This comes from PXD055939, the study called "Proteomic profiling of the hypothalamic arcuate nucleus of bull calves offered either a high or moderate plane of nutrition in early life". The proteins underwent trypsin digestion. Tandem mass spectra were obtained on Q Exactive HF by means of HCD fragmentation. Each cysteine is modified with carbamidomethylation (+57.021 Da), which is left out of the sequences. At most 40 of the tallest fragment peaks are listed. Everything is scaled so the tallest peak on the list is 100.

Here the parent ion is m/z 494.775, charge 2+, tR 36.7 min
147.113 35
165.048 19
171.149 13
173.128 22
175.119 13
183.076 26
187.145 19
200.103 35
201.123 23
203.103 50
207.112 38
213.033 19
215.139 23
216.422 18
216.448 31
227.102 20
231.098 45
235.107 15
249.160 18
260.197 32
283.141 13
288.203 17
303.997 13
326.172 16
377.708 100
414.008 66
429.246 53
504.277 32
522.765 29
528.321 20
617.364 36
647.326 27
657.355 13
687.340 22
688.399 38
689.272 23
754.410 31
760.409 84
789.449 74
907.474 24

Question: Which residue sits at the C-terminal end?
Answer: Arginine, symbol R.

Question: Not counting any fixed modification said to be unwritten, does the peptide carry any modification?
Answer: Modifications to report: none.

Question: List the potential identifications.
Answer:
- AQTAISELR | secure, 99%

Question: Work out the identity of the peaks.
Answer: y1 = 175.119 | y2 = 288.203 | y4 = 504.277 | y5 = 617.364 | y6 = 688.399 | y7 = 789.449 | b2 = 200.103 | b2-17 = 183.076 | b3-18 = 283.141

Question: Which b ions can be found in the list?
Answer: b2.

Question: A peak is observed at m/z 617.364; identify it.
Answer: The ion y5 accounts for m/z 617.364: the last 5 residues (ISELR), charge 1+.

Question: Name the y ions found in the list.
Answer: y1, y2, y4, y5, y6 and y7.

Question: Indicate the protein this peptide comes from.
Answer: Hsp90 co-chaperone Cdc37-like 1 (CDC37L1, A6H754), residues 96 to 104.